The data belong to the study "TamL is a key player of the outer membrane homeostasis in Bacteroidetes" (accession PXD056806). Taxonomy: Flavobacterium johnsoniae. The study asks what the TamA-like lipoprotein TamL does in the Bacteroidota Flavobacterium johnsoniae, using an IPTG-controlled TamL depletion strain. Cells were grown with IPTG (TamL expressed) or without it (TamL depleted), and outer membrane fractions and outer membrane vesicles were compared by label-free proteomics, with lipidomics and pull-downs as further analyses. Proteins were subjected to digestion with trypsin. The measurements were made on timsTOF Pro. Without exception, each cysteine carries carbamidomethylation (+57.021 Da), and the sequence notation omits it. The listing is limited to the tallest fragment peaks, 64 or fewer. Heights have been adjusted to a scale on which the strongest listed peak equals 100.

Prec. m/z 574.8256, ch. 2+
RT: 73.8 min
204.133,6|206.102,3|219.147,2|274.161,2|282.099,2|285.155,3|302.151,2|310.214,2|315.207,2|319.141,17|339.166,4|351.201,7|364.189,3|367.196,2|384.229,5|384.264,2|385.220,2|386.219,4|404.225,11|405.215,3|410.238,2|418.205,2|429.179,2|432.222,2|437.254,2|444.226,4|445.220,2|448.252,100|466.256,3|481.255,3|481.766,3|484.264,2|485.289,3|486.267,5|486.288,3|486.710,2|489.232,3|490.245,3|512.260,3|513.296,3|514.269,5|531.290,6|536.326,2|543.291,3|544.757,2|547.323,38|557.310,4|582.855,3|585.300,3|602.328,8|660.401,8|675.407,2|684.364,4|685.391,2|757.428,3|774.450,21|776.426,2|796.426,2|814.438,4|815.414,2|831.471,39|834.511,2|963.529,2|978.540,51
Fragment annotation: 204.133 = y2; 274.161 = y5^2; 285.155 = internal-GNL; 302.151 = internal-PFG; 319.141 = internal-FGN; 351.201 = y3; 418.205 = internal-VFGN; 432.222 = internal-FGNL; 448.252 = y4; 481.255 = y9-NH3^2; 547.323 = y5; 585.300 = b6-NH3; 602.328 = b6; 660.401 = y6; 684.364 = b7-NH3; 757.428 = y7-NH3; 774.450 = y7; 814.438 = y8-NH3; 831.471 = y8; 978.540 = y9
Call: AVFGNLVPFGK (99%)
Monoisotopic mass: 1147.6390 Da
Intensity explained: 71%
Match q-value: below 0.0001